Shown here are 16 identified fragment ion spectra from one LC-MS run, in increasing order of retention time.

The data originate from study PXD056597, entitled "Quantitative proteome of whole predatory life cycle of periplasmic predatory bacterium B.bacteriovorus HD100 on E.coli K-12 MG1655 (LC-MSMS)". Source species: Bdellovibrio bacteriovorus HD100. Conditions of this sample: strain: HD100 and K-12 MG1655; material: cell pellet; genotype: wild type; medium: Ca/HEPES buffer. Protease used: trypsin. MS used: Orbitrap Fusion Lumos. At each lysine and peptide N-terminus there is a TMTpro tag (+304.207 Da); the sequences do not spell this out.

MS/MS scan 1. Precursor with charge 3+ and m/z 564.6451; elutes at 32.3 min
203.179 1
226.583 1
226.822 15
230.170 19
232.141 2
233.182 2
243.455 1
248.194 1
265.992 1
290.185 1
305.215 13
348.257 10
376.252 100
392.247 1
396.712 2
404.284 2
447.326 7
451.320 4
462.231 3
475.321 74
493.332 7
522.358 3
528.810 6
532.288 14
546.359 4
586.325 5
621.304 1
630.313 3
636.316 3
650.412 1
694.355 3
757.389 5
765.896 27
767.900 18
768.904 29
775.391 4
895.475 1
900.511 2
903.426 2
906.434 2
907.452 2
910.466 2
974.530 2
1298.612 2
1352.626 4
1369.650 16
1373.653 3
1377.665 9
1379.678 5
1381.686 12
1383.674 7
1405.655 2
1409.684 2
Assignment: SEDRYSQAK - probable
Modified residues: only the fixed ones
Chemical formula: C60[13C]14H120N16[15N]4O24
Share of listed intensity explained: 10%
Bonds covered: 7 of 8
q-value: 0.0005
Source protein: Uncharacterized protein (Bd0075, Q6MRK3)
Fragment matches: whole tag at 305.215, b1 at 392.247, b4++ at 396.712, y1 at 451.320, y2 at 522.358, y6++ at 528.810, y7++ at 586.325, b8++ at 621.304, b3 at 636.316, y3 at 650.412, b4-NH3 at 775.391, y5 at 900.511

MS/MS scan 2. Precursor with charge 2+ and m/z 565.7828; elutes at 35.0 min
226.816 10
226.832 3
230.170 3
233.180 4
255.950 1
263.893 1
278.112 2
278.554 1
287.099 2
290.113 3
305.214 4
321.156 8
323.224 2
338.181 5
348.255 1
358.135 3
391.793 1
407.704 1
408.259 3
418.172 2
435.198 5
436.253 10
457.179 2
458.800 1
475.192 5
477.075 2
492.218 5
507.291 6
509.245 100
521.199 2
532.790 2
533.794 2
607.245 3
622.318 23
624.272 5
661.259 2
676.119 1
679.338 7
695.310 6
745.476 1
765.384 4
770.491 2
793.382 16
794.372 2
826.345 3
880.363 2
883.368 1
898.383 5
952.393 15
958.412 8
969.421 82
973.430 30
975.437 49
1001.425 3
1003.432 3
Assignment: MADGNYR - confident
Modified residues: only the fixed ones
Chemical formula: C41[13C]7H76N12[15N]2O15S
Share of listed intensity explained: 45%
Bonds covered: 5 of 6
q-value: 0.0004
Source protein: Flagellar L-ring protein (flgH, Q6MQD8)
Fragment matches: int. NY at 278.112, int. DGN at 287.099, whole tag at 305.214, y2-NH3 at 321.156, y2 at 338.181, int. ADGN at 358.135, a1 at 408.259, y3-NH3 at 435.198, b1 at 436.253, y4-NH3 at 492.218, b2 at 507.291, y4 at 509.245, y5-NH3 at 607.245, b3 at 622.318, y5 at 624.272, b4 at 679.338, y6 at 695.310, a5 at 765.384, b5 at 793.382

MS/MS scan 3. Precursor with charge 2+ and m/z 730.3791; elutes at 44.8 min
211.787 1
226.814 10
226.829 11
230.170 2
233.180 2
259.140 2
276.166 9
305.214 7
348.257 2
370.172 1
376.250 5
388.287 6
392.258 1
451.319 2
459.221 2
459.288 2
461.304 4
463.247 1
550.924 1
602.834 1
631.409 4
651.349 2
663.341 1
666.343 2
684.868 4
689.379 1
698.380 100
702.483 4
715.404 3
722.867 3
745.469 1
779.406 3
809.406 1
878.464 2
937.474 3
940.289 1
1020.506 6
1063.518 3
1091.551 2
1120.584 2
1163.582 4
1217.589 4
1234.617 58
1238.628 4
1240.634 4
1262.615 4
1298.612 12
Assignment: AM(ox)GAQYLETR - probable
Modified residues: oxidation on M2
Chemical formula: C56[13C]7H103N15[15N]2O20S
Share of listed intensity explained: 48%
Bonds covered: 5 of 9
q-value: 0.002
Source protein: Poxvirus G6 (Bd3605, Q6MHE4)
Fragment matches: y2-NH3 at 259.140, y2 at 276.166, whole tag at 305.214, a1 at 348.257, b1 at 376.250, b2-CH4SO at 459.288, b4 at 651.349, y5-H2O at 663.341, p-CH4SO++ at 698.380, b5-CH4SO at 715.404, b5 at 779.406, y6 at 809.406, b6-CH4SO at 878.464, y8 at 937.474, y9-CH4SO at 1020.506

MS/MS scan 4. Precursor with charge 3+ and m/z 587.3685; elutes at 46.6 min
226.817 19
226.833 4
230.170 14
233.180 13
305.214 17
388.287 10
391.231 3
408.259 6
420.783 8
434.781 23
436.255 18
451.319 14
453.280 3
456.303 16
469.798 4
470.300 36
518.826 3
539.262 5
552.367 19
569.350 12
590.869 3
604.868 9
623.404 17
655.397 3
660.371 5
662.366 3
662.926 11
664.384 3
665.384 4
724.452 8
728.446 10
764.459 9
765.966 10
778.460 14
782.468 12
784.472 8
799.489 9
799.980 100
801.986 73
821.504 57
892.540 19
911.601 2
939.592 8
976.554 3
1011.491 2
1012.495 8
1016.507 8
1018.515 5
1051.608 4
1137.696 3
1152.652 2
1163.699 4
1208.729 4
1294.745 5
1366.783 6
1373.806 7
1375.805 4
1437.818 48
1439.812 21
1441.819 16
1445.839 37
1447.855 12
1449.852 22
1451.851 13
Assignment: MKAPTATK - confident
Modified residues: only the fixed ones
Chemical formula: C60[13C]21H141N13[15N]6O20S
Share of listed intensity explained: 33%
Bonds covered: 7 of 7
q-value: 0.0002
Source protein: Adenosylhomocysteinase (ahcY, Q6MNC0)
Fragment matches: whole tag at 305.214, a1 at 408.259, b2++ at 434.781, b1 at 436.255, y1 at 451.319, b3++ at 470.300, b4++ at 518.826, y2 at 552.367, b5++ at 569.350, b6++ at 604.868, y3 at 623.404, b7++ at 655.397, y7++ at 662.926, y4 at 724.452, y5 at 821.504, y6 at 892.540, a3 at 911.601, b3 at 939.592, b5 at 1137.696, b6 at 1208.729

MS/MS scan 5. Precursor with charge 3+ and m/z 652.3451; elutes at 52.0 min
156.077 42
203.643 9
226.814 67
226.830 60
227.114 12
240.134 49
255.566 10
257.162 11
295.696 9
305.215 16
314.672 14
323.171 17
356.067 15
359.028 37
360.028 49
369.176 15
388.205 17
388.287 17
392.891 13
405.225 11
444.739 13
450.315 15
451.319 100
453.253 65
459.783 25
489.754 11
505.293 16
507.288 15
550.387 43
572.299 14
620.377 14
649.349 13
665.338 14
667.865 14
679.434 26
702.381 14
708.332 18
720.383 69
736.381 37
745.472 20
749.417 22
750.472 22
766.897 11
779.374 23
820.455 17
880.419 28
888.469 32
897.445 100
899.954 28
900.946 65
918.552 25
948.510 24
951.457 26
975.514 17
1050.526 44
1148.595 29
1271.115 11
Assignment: IRDTDVATASSEMVR - confident
Modified residues: only the fixed ones
Chemical formula: C74[13C]7H140N22[15N]2O29S
Share of listed intensity explained: 22%
Bonds covered: 7 of 14
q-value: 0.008
Source protein: Flagellin (hag, Q6MI33)
Fragment matches: y2-NH3 at 257.162, whole tag at 305.215, y3-NH3 at 388.205, y3 at 405.225, b5-NH3++ at 444.739, b5++ at 453.253, b10++ at 667.865, b11-H2O++ at 702.381, y6 at 708.332, b12-H2O++ at 766.897, y7 at 779.374, y8 at 880.419, b5-NH3 at 888.469, y9 at 951.457, y10 at 1050.526

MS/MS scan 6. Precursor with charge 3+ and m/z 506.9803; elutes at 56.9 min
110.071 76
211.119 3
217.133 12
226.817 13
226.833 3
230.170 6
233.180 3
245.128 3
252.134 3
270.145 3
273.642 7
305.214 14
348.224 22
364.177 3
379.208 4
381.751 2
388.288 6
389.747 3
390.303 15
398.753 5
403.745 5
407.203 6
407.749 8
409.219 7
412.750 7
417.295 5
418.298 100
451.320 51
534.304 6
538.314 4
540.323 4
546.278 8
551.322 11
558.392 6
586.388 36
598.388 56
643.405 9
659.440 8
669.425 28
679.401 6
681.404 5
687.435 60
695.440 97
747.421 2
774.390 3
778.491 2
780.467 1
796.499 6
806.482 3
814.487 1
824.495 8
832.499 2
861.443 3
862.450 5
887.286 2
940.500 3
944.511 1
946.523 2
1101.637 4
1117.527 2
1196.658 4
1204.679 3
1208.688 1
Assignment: LPATHPFK - confident
Modified residues: only the fixed ones
Chemical formula: C60[13C]14H117N13[15N]4O16
Share of listed intensity explained: 81%
Bonds covered: 6 of 7
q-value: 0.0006
Source protein: Ribosomal RNA large subunit methyltransferase K/L-like methyltransferase domain-containing protein (Bd2362, Q6MKM6)
Fragment matches: immonium H at 110.071, int. PF-CO at 217.133, int. PF at 245.128, int. PAT-H2O at 252.134, int. PAT at 270.145, whole tag at 305.214, y3++ at 348.224, a1 at 390.303, b5-H2O++ at 403.745, int. PATH at 407.203, b5++ at 412.750, b1 at 418.298, y1 at 451.320, y7++ at 551.322, a3 at 558.392, b3 at 586.388, y2 at 598.388, a4 at 659.440, b4-H2O at 669.425, b4 at 687.435, y3 at 695.440, a5 at 796.499, b5-H2O at 806.482, y4-H2O at 814.487, b5 at 824.495, y4 at 832.499, y7 at 1101.637
Likely co-fragmented peptide: VDDLDIHAYR [z=3] - y3 at 409.219, y4 at 546.278, b4 at 747.421, y6 at 774.390, b5 at 862.450, y9 at 1117.527

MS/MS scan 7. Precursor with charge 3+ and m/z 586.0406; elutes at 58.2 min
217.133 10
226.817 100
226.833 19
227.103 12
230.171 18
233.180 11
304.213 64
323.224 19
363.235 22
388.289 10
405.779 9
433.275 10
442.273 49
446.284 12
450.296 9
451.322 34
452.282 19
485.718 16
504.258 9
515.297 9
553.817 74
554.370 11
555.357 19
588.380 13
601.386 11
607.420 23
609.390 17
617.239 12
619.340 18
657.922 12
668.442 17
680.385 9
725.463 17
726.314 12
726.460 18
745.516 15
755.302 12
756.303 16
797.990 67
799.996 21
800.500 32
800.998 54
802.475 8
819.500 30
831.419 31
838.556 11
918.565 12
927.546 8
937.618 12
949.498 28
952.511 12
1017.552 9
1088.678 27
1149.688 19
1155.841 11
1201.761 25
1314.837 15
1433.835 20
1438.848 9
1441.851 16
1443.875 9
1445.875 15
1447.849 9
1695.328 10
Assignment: HILGIVPDKR - confident
Modified residues: only the fixed ones
Chemical formula: C68[13C]14H140N18[15N]4O19
Share of listed intensity explained: 30%
Bonds covered: 7 of 9
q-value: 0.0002
Source protein: Uncharacterized protein (Bd2680, Q6MJT8)
Fragment matches: y2++ at 304.213, b4++ at 363.235, b1 at 442.273, b2 at 555.357, y8++ at 601.386, y2 at 607.420, y9++ at 657.922, b3 at 668.442, b4 at 725.463, y4-NH3 at 802.475, y4 at 819.500, b5 at 838.556, y5 at 918.565, b6 at 937.618, y7 at 1088.678, b8 at 1149.688, y8 at 1201.761, y9 at 1314.837

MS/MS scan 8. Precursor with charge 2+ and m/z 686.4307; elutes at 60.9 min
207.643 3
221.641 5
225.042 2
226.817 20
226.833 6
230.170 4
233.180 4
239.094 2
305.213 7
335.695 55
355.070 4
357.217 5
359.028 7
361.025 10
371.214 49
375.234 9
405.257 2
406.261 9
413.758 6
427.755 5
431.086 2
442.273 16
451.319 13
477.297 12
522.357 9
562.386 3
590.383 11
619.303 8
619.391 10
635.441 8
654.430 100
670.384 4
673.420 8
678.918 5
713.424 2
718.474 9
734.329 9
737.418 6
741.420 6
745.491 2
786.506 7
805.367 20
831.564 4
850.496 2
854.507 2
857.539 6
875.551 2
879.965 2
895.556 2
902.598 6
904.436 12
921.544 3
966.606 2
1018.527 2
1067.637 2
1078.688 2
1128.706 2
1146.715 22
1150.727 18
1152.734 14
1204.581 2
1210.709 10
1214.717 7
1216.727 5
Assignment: TALM(ox)LAK - probable
Modified residues: oxidation on M4
Chemical formula: C49[13C]14H112N10[15N]4O16S
Share of listed intensity explained: 37%
Bonds covered: 6 of 6
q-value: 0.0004
Source protein: 6,7-dimethyl-8-ribityllumazine synthase (ribH, P61720)
Fragment matches: whole tag at 305.213, b1 at 406.261, y1 at 451.319, b2 at 477.297, y2 at 522.357, a3 at 562.386, b3 at 590.383, y3 at 635.441, p-CH4SO++ at 654.430, b4-CH4SO at 673.420, y4-CH4SO at 718.474, b4 at 737.418, b5-CH4SO at 786.506, y5-CH4SO at 831.564, b5 at 850.496, b6-CH4SO at 857.539, y5 at 895.556, y6-CH4SO at 902.598, b6 at 921.544, y6 at 966.606

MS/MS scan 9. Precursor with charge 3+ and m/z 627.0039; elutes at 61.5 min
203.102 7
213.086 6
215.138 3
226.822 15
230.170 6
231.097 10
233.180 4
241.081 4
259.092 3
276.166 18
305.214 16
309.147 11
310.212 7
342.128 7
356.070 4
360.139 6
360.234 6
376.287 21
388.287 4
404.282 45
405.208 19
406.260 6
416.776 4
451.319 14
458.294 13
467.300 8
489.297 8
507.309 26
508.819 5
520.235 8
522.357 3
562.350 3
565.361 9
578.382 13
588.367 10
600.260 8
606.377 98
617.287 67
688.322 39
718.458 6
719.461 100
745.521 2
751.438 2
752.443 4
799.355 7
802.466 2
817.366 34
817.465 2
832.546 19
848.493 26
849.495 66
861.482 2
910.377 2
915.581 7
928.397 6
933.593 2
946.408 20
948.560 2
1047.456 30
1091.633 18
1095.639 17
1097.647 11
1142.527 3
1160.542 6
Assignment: TTVLLTEEAPDETR - confident
Modified residues: only the fixed ones
Chemical formula: C74[13C]7H136N18[15N]2O30
Share of listed intensity explained: 66%
Bonds covered: 12 of 13
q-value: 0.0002
Source protein: Activator of Hsp90 ATPase homologue 1/2-like C-terminal domain-containing protein (Bd3667, Q6MH87)
Fragment matches: int. TE-CO at 203.102, int. PD at 213.086, int. LT at 215.138, int. TE at 231.097, int. EE-H2O at 241.081, int. EE at 259.092, y2 at 276.166, whole tag at 305.214, y5++ at 309.147, int. PDE at 342.128, int. TEE at 360.139, y3 at 405.208, b1 at 406.260, b2-H2O at 489.297, b2 at 507.309, y4 at 520.235, a3 at 578.382, b3-H2O at 588.367, y5-NH3 at 600.260, b3 at 606.377, y5 at 617.287, y6 at 688.322, b4 at 719.461, y7-H2O at 799.355, y7 at 817.366, b5 at 832.546, b6-H2O at 915.581, y8-H2O at 928.397, b6 at 933.593, y8 at 946.408, y9 at 1047.456, y10-H2O at 1142.527, y10 at 1160.542

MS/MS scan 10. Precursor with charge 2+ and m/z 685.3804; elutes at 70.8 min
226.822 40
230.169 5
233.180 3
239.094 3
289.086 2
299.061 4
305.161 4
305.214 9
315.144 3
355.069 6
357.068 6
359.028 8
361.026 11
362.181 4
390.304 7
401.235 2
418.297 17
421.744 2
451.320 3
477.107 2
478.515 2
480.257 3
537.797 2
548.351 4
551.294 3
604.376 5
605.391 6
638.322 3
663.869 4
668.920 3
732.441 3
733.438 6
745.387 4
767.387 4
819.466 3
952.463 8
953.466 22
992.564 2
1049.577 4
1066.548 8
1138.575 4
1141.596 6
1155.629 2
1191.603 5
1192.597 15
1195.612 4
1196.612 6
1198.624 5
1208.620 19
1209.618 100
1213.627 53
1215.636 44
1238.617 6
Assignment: LWQSATGFR - probable
Modified residues: only the fixed ones
Chemical formula: C57[13C]7H97N15[15N]2O16
Share of listed intensity explained: 14%
Bonds covered: 5 of 8
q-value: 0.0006
Source protein: Flagellar protein FliL (fliL, Q6MPP4)
Fragment matches: y2-NH3 at 305.161, whole tag at 305.214, y3-NH3 at 362.181, a1 at 390.304, b1 at 418.297, y4 at 480.257, y5 at 551.294, b2 at 604.376, y6 at 638.322, b3 at 732.441, b4 at 819.466, y8 at 952.463

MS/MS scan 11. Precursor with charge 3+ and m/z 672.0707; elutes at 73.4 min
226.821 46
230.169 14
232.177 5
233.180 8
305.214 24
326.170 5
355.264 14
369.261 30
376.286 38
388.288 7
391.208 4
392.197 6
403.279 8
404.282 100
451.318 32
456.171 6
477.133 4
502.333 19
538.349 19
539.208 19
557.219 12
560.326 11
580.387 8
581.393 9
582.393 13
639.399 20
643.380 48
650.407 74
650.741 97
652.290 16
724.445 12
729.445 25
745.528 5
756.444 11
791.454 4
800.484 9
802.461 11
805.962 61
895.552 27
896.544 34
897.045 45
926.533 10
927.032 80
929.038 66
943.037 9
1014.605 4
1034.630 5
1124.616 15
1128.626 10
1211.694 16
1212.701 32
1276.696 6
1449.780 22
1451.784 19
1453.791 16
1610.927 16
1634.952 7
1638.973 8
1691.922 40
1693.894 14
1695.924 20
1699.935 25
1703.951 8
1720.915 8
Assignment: VPLDAYRPTFVK - probable
Modified residues: only the fixed ones
Chemical formula: C83[13C]14H154N18[15N]4O23
Share of listed intensity explained: 29%
Bonds covered: 5 of 11
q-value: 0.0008
Source protein: histidine kinase (Bd2843, Q6MJD6)
Fragment matches: whole tag at 305.214, int. PLD at 326.170, a1 at 376.286, int. AYR at 391.208, b1 at 404.282, y1 at 451.318, b7++ at 560.326, y8++ at 643.380, b4 at 729.445, b5 at 800.484, y11++ at 805.962, y5 at 895.552, y6-NH3 at 1034.630, y11 at 1610.927

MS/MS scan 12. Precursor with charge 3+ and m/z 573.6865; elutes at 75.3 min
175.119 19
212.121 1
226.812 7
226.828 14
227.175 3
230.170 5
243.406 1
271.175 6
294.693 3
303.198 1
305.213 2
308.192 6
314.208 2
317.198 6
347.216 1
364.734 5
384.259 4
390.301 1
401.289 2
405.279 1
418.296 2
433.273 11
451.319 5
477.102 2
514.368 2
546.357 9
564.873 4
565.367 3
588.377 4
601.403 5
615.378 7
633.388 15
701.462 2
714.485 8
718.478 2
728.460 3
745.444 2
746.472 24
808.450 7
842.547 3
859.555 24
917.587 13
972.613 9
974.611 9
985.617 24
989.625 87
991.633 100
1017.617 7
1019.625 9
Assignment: LQFDPILHK - probable
Modified residues: only the fixed ones
Chemical formula: C69[13C]14H133N15[15N]4O19
Share of listed intensity explained: 7%
Bonds covered: 6 of 8
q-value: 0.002
Source protein: Flavodoxin-like fold domain-containing protein (Bd3715, Q6MH45)
Fragment matches: y2++ at 294.693, whole tag at 305.213, a1 at 390.301, b1 at 418.296, y1 at 451.319, b2 at 546.357, y2 at 588.377, y3 at 701.462, b4 at 808.450

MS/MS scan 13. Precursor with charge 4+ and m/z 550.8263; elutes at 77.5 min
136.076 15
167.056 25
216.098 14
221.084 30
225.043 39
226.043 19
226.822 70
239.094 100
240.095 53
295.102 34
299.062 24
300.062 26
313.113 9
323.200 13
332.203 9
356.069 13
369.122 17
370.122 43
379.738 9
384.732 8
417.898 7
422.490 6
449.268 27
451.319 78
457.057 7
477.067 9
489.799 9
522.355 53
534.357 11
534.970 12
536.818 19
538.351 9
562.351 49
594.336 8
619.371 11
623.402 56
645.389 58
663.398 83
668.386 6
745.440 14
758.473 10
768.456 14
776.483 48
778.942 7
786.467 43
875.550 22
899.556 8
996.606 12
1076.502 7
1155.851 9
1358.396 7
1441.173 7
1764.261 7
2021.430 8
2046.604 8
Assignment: SGLTIVNTNPLYTAK - confident
Modified residues: only the fixed ones
Chemical formula: C87[13C]14H168N20[15N]4O29
Share of listed intensity explained: 47%
Bonds covered: 11 of 14
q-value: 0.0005
Source protein: Long-chain-fatty-acid--CoA ligase (fadD, Q6MM42)
Fragment matches: immonium Y at 136.076, int. NT at 216.098, y4-H2O++ at 384.732, b2 at 449.268, y1 at 451.319, y6-H2O++ at 489.799, y2 at 522.355, a3 at 534.357, b3 at 562.351, y3 at 623.402, b4-H2O at 645.389, b4 at 663.398, b5-H2O at 758.473, y4-H2O at 768.456, b5 at 776.483, y4 at 786.467, b6 at 875.550, y5 at 899.556, y6 at 996.606

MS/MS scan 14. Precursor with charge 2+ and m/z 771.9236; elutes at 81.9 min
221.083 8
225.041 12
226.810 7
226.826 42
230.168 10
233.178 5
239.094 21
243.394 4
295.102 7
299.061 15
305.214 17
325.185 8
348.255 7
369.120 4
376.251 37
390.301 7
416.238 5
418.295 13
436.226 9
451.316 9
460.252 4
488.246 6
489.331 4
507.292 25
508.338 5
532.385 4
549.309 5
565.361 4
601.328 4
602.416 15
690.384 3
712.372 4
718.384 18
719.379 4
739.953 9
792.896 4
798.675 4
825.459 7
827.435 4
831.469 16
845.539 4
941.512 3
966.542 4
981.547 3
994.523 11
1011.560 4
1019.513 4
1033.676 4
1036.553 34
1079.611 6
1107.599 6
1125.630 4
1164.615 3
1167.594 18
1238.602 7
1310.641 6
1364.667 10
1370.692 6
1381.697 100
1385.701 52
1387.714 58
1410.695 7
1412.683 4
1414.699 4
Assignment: AMPNLYIGFGR - confident
Modified residues: only the fixed ones
Chemical formula: C65[13C]7H112N16[15N]2O17S
Share of listed intensity explained: 32%
Bonds covered: 6 of 10
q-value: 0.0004
Source protein: Porin (Bd0425, Q6MQN6)
Fragment matches: whole tag at 305.214, int. PNL at 325.185, a1 at 348.255, b1 at 376.251, y4 at 436.226, int. PNLY at 488.246, b2 at 507.292, y5 at 549.309, int. PNLYI at 601.328, y6 at 712.372, b4 at 718.384, y7 at 825.459, b5 at 831.469, a6 at 966.542, b6 at 994.523, y9-NH3 at 1019.513, y9 at 1036.553, b7 at 1107.599, y10 at 1167.594

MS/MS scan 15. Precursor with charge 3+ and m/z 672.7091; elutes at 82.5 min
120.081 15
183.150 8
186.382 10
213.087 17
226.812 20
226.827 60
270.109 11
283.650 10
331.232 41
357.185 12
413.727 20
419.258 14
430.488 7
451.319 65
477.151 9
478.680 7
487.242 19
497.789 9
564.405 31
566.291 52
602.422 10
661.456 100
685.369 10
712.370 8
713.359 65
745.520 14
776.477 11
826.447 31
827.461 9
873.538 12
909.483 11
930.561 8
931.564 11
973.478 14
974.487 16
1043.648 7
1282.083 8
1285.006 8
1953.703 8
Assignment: NM(ox)FLM(ox)LGPDPLK - confident
Modified residues: oxidation on M2 and oxidation on M5
Chemical formula: C79[13C]14H152N16[15N]4O24S2
Share of listed intensity explained: 67%
Bonds covered: 11 of 11
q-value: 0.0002
Source protein: Translation initiation factor IF-3 (infC, Q6MMK9)
Fragment matches: immonium F at 120.081, int. PD at 213.087, int. GPD at 270.109, y3++ at 331.232, b1 at 419.258, y1 at 451.319, y2 at 564.405, b2 at 566.291, y3 at 661.456, a3 at 685.369, b3 at 713.359, y4 at 776.477, b4 at 826.447, y5 at 873.538, b5-CH4SO at 909.483, y6 at 930.561, b5 at 973.478, b5 13C at 974.487, y7 at 1043.648

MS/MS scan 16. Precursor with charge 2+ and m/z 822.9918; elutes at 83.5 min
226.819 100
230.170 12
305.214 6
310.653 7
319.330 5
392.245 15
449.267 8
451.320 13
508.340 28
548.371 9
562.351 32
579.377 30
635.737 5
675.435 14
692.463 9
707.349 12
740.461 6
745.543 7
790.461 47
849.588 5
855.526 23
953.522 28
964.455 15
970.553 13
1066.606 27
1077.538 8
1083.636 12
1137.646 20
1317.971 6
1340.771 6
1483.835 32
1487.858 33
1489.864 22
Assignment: SGILDYIAGK - confident
Modified residues: only the fixed ones
Chemical formula: C63[13C]14H127N13[15N]4O21
Share of listed intensity explained: 53%
Bonds covered: 9 of 9
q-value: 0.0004
Source protein: Lycopene cyclase (Bd1730, Q6MMA6)
Fragment matches: whole tag at 305.214, b1 at 392.245, b2 at 449.267, y1 at 451.320, y2 at 508.340, b3 at 562.351, y3 at 579.377, b4 at 675.435, y4 at 692.463, b5 at 790.461, y5 at 855.526, b6 at 953.522, y6 at 970.553, b7 at 1066.606, y7 at 1083.636, b8 at 1137.646